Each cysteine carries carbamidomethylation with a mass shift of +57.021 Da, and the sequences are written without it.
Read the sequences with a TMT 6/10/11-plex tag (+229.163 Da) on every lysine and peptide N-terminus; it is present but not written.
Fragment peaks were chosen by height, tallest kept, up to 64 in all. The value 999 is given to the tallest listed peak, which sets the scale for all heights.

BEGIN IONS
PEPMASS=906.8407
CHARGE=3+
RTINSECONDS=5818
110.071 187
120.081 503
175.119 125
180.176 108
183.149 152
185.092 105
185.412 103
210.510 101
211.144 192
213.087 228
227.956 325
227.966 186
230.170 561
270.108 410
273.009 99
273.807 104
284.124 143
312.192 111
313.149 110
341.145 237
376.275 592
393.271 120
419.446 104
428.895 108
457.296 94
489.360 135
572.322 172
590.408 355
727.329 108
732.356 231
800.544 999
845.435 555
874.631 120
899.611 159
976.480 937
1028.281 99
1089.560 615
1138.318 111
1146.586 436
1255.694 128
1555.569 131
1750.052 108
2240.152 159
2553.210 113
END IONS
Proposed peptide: LNDCLMLGPDAVGSFVPITIK, probability 0.99
Modifications: only the fixed ones
Monoisotopic mass: 2717.4902 Da
Explained intensity: 73%
Bonds covered: 12 of 20
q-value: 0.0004
Precursor neutral mass: 2717.500 Da
Peaks accounted for:
mz,ion
120.081,F immonium
183.149,int. PI-CO
185.092,int. PD-CO
211.144,int. PI
213.087,int. PD
230.170,whole tag
270.108,int. GPD
284.124,int. PDA
312.192,int. PIT
341.145,int. GPDA
376.275,y1
457.296,b2
489.360,y2
572.322,b3
590.408,y3
732.356,b4
800.544,y5
845.435,b5
899.611,y6
976.480,b6
1089.560,b7
1146.586,b8

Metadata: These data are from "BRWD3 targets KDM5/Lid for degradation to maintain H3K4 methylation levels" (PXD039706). Organism: Drosophila melanogaster. enzyme=trypsin. Setup: Orbitrap Fusion, HCD.